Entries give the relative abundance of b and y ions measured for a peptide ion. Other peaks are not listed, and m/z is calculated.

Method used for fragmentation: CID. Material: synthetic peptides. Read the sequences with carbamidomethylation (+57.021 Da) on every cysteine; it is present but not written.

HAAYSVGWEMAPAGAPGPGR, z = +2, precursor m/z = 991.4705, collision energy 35
(280.140,1.48%) <b3>
(329.193,2.07%) <y3>
(386.215,1.53%) <y4>
(443.204,7.29%) <b4>
(483.267,41.06%) <y5>
(530.236,6.41%) <b5>
(554.305,5.68%) <y6>
(602.266,1.73%) <b11^2+>
(611.326,21.17%) <y7>
(629.304,13.28%) <b6>
(650.793,0.34%) <b12^2+>
(677.322,1.13%) <y14^2+>
(682.363,13.33%) <y8>
(686.311,11.46%) <b13^2+>
(686.326,11.46%) <b7>
(750.340,0.89%) <b15^2+>
(770.372,1.40%) <y16^2+>
(779.416,100.00%) <y9>
(798.867,0.73%) <b16^2+>
(827.378,3.41%) <b17^2+>
(850.453,34.23%) <y10>
(851.904,6.39%) <y17^2+>
(872.405,25.39%) <b8>
(887.422,2.01%) <y18^2+>
(904.415,2.07%) <b19^2+>
(922.941,1.77%) <y19^2+>
(981.493,42.72%) <y11>
(1001.448,16.98%) <b9>
(1110.536,42.82%) <y12>
(1132.488,18.75%) <b10>
(1203.525,88.96%) <b11>
(1296.615,23.22%) <y13>
(1300.578,2.00%) <b12>
(1353.637,81.69%) <y14>
(1371.615,10.40%) <b13>
(1428.636,6.00%) <b14>
(1452.705,21.48%) <y15>
(1499.674,45.65%) <b15>
(1539.737,26.29%) <y16>
(1596.726,1.12%) <b16>
(1653.748,2.22%) <b17>
(1702.801,19.13%) <y17>
(1750.801,0.23%) <b18>
(1773.838,25.56%) <y18>
(1807.822,2.31%) <b19>
(1844.875,3.96%) <y19>

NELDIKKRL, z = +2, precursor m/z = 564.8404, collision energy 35
(244.093,25.44%) <b2>
(272.700,1.35%) <y4^2+>
(288.203,13.22%) <y2>
(329.242,15.38%) <y5^2+>
(357.177,17.19%) <b3>
(357.195,17.19%) <b6^2+>
(386.756,14.97%) <y6^2+>
(416.298,34.50%) <y3>
(421.243,0.40%) <b7^2+>
(443.298,100.00%) <y7^2+>
(472.204,28.69%) <b4>
(499.293,79.39%) <b8^2+>
(507.819,9.55%) <y8^2+>
(544.393,38.94%) <y4>
(585.288,7.82%) <b5>
(657.477,49.76%) <y5>
(713.383,1.26%) <b6>
(772.504,52.34%) <y6>
(841.478,8.15%) <b7>
(885.588,39.11%) <y7>
(997.579,21.56%) <b8>
(1014.631,0.69%) <y8>

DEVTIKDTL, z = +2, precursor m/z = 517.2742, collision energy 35
(233.150,3.23%) <y2>
(245.077,62.26%) <b2>
(295.181,0.13%) <y5^2+>
(344.145,35.23%) <b3>
(348.177,2.67%) <y3>
(395.239,8.00%) <y7^2+>
(401.203,0.64%) <b7^2+>
(445.193,19.43%) <b4>
(451.727,15.26%) <b8^2+>
(459.761,2.11%) <y8^2+>
(476.271,35.21%) <y4>
(558.277,7.79%) <b5>
(589.356,30.10%) <y5>
(686.372,1.71%) <b6>
(690.403,100.00%) <y6>
(789.472,56.25%) <y7>
(801.399,6.07%) <b7>
(902.447,24.76%) <b8>
(918.514,0.04%) <y8>